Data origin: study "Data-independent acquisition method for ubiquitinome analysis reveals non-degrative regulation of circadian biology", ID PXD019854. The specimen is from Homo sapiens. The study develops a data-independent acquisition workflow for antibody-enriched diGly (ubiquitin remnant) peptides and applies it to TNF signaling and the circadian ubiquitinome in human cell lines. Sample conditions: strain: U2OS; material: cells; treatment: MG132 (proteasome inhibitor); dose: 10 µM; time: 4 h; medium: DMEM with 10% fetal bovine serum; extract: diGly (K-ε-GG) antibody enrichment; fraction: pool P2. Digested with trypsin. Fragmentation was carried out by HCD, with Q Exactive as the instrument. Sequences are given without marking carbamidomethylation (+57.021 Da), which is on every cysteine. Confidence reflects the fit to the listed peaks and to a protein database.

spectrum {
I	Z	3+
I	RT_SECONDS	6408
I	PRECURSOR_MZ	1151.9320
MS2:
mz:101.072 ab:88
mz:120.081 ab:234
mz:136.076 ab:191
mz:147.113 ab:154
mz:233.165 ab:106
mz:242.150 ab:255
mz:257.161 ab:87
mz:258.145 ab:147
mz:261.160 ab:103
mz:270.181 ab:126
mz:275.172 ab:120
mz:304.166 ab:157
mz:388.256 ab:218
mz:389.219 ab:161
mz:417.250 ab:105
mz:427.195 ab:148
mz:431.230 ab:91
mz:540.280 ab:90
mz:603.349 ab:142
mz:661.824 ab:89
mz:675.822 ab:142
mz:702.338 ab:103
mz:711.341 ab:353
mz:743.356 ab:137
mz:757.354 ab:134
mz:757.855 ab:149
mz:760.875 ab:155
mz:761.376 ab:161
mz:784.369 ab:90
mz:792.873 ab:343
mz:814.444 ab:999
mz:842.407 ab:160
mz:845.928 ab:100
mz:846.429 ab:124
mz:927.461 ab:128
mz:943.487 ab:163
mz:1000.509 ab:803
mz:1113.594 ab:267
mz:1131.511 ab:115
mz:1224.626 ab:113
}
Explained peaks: 814.44 y7+ | 1000.51 y9+ | 792.87 b15++ | 1113.59 y10+ | 242.15 internal-LQ | 120.08 Imm-F | 388.26 y3+ | 136.08 Imm-Y | 943.49 y8+ | 389.22 internal-FLQ | 842.41 b16++ | 304.17 internal-GVF | 147.11 y1+ | 757.86 b14++ iso1 | 427.20 internal-PNSQ | 258.15 y2-NH3+ | 603.35 y5+ | 757.35 b14++ | 927.46 b18++ | 270.18 internal-VLG | 275.17 y2+ | 1131.51 b10+ | 1224.63 y11-NH3+ | 233.17 internal-FL-CO | 417.25 internal-LGVF | 261.16 internal-FL | 431.23 internal-PSFV | 540.28 internal-PNSQL | 101.07 Imm-Q | 257.16 y2-H2O+
Candidate peptides:
  YPSFVEAAHEPDGLAVLGVFLQIGEPNSQLQK (confidence 0.90)
Species: Homo sapiens
Neutral mass: 3452.774 Da
Residues whose order the peaks leave open: Y1-E10, P11-L14, L17-G18, V19-Q22, P26-N27, S28-Q29